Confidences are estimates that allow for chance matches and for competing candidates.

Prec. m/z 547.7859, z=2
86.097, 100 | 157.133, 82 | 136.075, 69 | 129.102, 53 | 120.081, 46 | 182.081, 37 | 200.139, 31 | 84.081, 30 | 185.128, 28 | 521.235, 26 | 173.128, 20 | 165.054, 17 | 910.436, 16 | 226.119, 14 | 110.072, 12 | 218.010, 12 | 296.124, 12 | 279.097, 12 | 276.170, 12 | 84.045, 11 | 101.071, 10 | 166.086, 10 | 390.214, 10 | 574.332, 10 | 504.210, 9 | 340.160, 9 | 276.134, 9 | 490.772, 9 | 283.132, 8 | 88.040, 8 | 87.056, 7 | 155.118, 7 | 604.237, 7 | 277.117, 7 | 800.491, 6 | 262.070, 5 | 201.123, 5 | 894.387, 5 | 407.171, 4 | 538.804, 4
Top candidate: ALFKNPQNY (confidence 99%)
Mods: none; Explained intensity: 70%; Bonds covered: 4 of 8; Protein: Ras-associated and pleckstrin homology domains-containing protein 1 (RAPH1, Q70E73); Position in protein: 358-366; Protein's organism: Homo sapiens; Measured neutral mass: 1093.557 Da
Marked peaks:
86.097, 100 [imm L/I] | 157.133, 82 [a2] | 136.075, 69 [imm Y] | 129.102, 53 [?] | 120.081, 46 [imm F] | 182.081, 37 [y1] | 200.139, 31 [?] | 84.081, 30 [imm K-NH3] | 185.128, 28 [b2] | 521.235, 26 [y4] | 173.128, 20 [?] | 165.054, 17 [?] | 910.436, 16 [y7] | 226.119, 14 [int. PQ] | 110.072, 12 [?] | 218.010, 12 [?] | 296.124, 12 [y2] | 279.097, 12 [y2-NH3] | 276.170, 12 [int. FK] | 84.045, 11 [imm Q-NH3] | 101.071, 10 [imm Q] | 166.086, 10 [?] | 390.214, 10 [int. FKN] | 574.332, 10 [b5] | 504.210, 9 [y4-NH3] | 340.160, 9 [int. NPQ] | 276.134, 9 [?] | 490.772, 9 [?] | 283.132, 8 [?] | 88.040, 8 [?] | 87.056, 7 [imm N] | 155.118, 7 [?] | 604.237, 7 [?] | 277.117, 7 [?] | 800.491, 6 [?] | 262.070, 5 [?] | 201.123, 5 [?] | 894.387, 5 [?] | 407.171, 4 [?] | 538.804, 4 [?]

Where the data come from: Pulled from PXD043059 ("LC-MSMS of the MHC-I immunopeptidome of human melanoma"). Species: Homo sapiens. The study maps the MHC class I immunopeptidome of human melanoma to identify tumor antigens for immunotherapy. HLA class I-bound peptides were immunopurified and sequenced by LC-MS/MS, and the peptides were identified against sample-specific databases built from RNA-sequencing. The deposited runs come from several melanoma samples (cell lines or tumor tissues), each injected once or twice, with no treatment groups. Experimental condition: extract: MHC class I immunoprecipitated peptides. The peptides were analyzed without enzymatic digestion. Measured on orbitrap.